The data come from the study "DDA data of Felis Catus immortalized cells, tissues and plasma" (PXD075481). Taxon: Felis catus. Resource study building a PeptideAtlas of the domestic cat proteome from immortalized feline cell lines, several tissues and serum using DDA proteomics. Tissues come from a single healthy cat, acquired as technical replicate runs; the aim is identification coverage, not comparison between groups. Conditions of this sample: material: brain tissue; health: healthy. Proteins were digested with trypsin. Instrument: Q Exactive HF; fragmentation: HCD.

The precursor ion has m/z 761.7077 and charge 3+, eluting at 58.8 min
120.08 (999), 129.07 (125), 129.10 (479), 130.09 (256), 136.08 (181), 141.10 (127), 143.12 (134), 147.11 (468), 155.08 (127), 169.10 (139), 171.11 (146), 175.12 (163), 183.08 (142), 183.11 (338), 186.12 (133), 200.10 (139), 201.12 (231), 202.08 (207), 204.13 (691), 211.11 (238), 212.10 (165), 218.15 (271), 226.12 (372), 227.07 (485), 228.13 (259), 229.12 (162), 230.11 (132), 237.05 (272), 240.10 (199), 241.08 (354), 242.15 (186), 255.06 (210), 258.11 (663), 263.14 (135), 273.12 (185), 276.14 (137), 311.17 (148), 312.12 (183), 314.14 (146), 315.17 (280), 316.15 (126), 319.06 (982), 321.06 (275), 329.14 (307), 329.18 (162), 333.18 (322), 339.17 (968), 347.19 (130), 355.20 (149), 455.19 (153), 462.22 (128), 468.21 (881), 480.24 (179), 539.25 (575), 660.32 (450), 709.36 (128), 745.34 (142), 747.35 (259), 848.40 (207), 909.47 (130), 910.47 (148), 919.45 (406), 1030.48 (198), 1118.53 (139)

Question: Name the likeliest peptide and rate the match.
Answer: {"(-17.03)-QVQEAIAGISNAAQATSPTDEAK": 0.99}

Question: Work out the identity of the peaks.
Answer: b3 (339.17), b4 (468.21), b5 (539.25), y1-H2O (129.10), y1 (147.11), y6 (660.32), y9 (919.45), a2 (183.11), int(QEA) (329.14), int(ISN) (315.17), y2 (218.15), y7 (747.35), y1-NH3 (130.09), b2 (211.11), y2-NH3 (201.12), y8 (848.40), y10-NH3 (1030.48), int(IAG) (242.15), int(SNA) (273.12), y3-H2O (329.18), a3 (311.17), int(PTD) (314.14), y11 (1118.53), y3 (347.19), y4 (462.22)

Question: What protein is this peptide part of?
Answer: Catenin alpha-2 (A0ABI7VX01), residues 66 to 88; the same sequence is also encoded elsewhere (other genes: 2).